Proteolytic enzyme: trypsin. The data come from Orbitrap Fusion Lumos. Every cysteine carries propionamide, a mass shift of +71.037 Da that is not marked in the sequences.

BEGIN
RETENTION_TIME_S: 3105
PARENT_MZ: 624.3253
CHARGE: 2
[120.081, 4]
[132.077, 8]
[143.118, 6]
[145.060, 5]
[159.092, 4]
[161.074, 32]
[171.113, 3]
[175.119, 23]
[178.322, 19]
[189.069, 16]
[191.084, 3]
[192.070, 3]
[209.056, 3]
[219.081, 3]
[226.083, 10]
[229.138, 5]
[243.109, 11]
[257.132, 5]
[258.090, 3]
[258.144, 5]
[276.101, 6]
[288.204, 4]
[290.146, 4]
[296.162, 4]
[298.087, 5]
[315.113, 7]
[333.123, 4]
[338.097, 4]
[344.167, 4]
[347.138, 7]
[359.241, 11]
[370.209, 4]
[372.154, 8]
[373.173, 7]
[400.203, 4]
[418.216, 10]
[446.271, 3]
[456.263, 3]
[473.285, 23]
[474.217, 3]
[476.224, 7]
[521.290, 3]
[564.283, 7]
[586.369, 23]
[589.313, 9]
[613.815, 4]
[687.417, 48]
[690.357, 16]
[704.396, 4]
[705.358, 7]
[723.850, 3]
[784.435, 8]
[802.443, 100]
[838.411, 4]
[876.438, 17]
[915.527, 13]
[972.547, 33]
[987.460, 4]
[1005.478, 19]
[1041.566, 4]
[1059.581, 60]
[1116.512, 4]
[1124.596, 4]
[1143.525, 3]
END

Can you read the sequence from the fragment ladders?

For precursor m/z 624.3253 and charge 2+: neutral mass 1246.636 Da.

y series, reading in from the C-terminus, initial value water plus a proton (19.018):
y1 175.119: +156.101 = R
y2 288.204: +113.085 = L/I
y3 359.241: +71.037 = A
y4 473.285: +114.044 = N
y5 586.369: +113.084 = L/I
y6 687.417: +101.048 = T
y7 802.443: +115.026 = D
y8 915.527: +113.084 = L/I
y9 972.547: +57.020 = G
y10 1059.581: +87.034 = S
Going from the last y ion to the whole peptide (MH+): 188.06 = tentatively G + M, or S + T, order unknown

We read the b series from the N-terminus, starting from a proton (1.007):
b2 189.069: +188.062 = tentatively G + M, or S + T, order unknown
b3 276.101: +87.032 = S
b4 333.123: +57.022 = G

Partial sequence: <gap 188.062>SGLDTLNALR. Each L may be isoleucine.

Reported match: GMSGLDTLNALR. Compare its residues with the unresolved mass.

188.062: GM, 188.062 by calculation
The whole peptide comes to 1246.634 Da, against 1246.636 measured.

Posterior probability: 0.99
Labelled peaks:
internal GL-CO: 143.118
internal SG: 145.060
a2: 161.074
internal GL: 171.113
y1: 175.119
b2: 189.069
internal MS-CO: 191.084
internal MS: 219.081
b3-H2O: 258.090
internal SGL: 258.144
b3: 276.101
y2: 288.204
b4-H2O: 315.113
b4: 333.123
y3: 359.241
internal SGLD: 373.173
y4: 473.285
y10-H2O++: 521.290
y5: 586.369
y6: 687.417
y7-H2O: 784.435
y7: 802.443
y8: 915.527
y9: 972.547
y10-H2O: 1041.566
y10: 1059.581